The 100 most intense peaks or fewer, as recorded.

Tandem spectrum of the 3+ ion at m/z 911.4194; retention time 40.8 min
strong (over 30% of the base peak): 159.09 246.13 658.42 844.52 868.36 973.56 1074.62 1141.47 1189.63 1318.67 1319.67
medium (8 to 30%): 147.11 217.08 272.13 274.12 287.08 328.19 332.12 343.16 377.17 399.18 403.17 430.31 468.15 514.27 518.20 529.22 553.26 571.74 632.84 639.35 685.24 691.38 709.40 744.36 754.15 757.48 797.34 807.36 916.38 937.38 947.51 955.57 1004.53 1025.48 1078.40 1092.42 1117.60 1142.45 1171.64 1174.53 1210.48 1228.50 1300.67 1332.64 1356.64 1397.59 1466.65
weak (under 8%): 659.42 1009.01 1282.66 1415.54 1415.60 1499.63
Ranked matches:
1) YGC(+57.02)SITDAC(+57.02)ISWEDTESVLDVLAK (0.99)
Mods: carbamidomethylation on C3 and carbamidomethylation on C9
Molecular formula: C117H182N28O43S2
Calculated mass: 2731.2357 Da
Precursor error: +0.2 ppm
Explained intensity: 52%
Bonds covered: 13 of 23
Neutral mass: 2731.236 Da
Residues the ladder does not order: Y1-S4, I5-A8, C9-I10, L19-D20, V21-A23
What each peak is: 147.11 = y1 | 159.09 = immonium W | 328.19 = VLD internal | 430.31 = y4 | 468.15 = b4 | 658.42 = y6 | 659.42 = y6 isotope | 744.36 = y13-NH3 2+ | 757.48 = y7 | 844.52 = y8 | 868.36 = b8 | 973.56 = y9 | 1074.62 = y10 | 1141.47 = b10 | 1171.64 = y11-H2O | 1189.63 = y11 | 1210.48 = b11-H2O | 1228.50 = b11 | 1300.67 = y12-H2O | 1318.67 = y12 | 1319.67 = y12 isotope

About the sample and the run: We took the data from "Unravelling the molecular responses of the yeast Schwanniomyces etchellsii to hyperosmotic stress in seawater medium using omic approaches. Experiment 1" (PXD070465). Experimental condition: organism: Schwanniomyces etchellsii; strain: CECT 11406; material: yeast cells. Proteins were proteolysed with trypsin. Acquisition was done on TripleTOF 6600+.